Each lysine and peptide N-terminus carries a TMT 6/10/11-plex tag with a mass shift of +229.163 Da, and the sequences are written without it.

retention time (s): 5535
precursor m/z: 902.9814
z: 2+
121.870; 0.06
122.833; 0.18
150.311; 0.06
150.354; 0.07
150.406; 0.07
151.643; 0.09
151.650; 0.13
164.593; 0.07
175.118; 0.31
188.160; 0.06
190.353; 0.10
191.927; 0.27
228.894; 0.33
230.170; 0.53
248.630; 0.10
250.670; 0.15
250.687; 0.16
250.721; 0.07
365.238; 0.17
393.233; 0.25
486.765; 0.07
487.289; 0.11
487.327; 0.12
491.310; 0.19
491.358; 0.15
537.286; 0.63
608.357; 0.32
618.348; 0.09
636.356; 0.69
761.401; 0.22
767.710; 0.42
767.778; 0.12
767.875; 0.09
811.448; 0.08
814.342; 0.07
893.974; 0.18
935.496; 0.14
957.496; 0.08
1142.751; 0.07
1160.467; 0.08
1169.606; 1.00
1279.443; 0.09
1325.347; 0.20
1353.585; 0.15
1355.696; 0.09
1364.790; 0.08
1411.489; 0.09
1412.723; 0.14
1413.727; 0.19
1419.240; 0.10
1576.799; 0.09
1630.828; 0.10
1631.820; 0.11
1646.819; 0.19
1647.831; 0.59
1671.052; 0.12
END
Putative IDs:
* YGSVPHSGFGLGLER, 0.99
Formula: C79[13C]4H126N21[15N]O23
Calculated mass: 1803.9471 Da
Mass error: +0.7 ppm
Explained intensity: 48%
Bonds covered: 7 of 14
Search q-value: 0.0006
Protein match: Asparagine--tRNA ligase (asnS, A0AAP8J2M5)
Measured neutral mass: 1803.948 Da
Ions assigned:
- 175.118: y1
- 230.170: whole tag
- 365.238: a1
- 393.233: b1
- 537.286: b3
- 608.357: a4
- 618.348: b4-H2O
- 636.356: b4
- 893.974: prec-H2O^2+
- 935.496: y9
- 957.496: b7
- 1169.606: y11
- 1355.696: y13
- 1412.723: y14
- 1413.727: y14 isotope
- 1630.828: b14
- 1631.820: b14 isotope

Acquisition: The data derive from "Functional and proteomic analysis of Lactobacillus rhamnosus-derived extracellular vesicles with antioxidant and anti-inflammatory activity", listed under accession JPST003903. The sample comes from Lacticaseibacillus rhamnosus. The study compares the proteomes of naturally secreted extracellular vesicles (EVs) and artificially generated cell-derived vesicles (CDVs) from a water kefir isolate of Lactobacillus rhamnosus. The vesicle types were also compared in antioxidant and anti-inflammatory cell assays. Six samples were TMT 6-plex labelled and pooled into one LC-MS/MS run. Experimental condition: strain: BS-Pro-8 (KCTC 15876BP); material: bacterial vesicles (extracellular vesicles and cell-derived vesicles, pooled); method: TMT 6-plex, nano-LC C18, Orbitrap Exploris 480; tmt channels: extracellular vesicles and cell-derived vesicles. The peptides result from digestion with trypsin. The experiment used HCD for fragmentation.